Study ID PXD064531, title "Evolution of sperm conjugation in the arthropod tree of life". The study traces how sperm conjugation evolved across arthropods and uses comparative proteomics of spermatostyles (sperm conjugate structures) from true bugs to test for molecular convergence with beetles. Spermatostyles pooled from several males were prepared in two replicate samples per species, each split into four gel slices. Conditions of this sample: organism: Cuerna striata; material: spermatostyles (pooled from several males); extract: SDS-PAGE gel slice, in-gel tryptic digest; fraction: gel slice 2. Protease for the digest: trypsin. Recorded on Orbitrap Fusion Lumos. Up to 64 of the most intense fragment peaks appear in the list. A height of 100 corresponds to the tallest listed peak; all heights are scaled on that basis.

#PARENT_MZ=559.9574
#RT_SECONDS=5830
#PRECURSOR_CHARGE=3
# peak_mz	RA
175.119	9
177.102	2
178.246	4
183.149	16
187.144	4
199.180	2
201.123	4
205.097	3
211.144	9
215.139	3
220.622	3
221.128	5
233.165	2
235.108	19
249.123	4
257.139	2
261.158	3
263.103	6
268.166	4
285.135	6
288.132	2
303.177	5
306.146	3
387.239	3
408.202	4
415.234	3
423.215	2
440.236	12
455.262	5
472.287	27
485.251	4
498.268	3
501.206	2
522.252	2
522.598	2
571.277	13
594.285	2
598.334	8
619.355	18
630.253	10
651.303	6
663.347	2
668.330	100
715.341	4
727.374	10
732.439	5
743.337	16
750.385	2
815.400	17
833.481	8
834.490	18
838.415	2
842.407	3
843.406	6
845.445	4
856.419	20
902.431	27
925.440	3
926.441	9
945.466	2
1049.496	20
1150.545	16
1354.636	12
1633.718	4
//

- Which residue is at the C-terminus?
  Arginine (R).

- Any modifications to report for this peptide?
  No reportable modification.

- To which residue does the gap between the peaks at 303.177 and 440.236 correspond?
  Taking the difference yields 137.059, in agreement with histidine (H), residue mass 137.059.

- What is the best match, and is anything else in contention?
  LPLGFTFSFPMHQR - almost certain

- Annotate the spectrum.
  y1 175.119
y2 303.177
y3 440.236
y3^2 220.622
y4 571.277
y5 668.330
y6 815.400
y6^2 408.202
y7 902.431
y8 1049.496
y9 1150.545
y11 1354.636
b2 211.144
y5-NH3 651.303
a2 183.149
internal GF-CO 177.102
internal GF 205.097
internal FT-CO 221.128
internal FS 235.108
internal FT 249.123
internal PLG 268.166
internal GFT-H2O 288.132
internal GFT 306.146
internal PLGF 415.234
internal PLGFTF 663.347
Another precursor seems to contribute: HFSEELVTLFPSIR [z=3] - b2 285.135, y4 472.287, b4 501.206, y5 619.355, b5 630.253, y6 732.439, b6 743.337, b7 842.407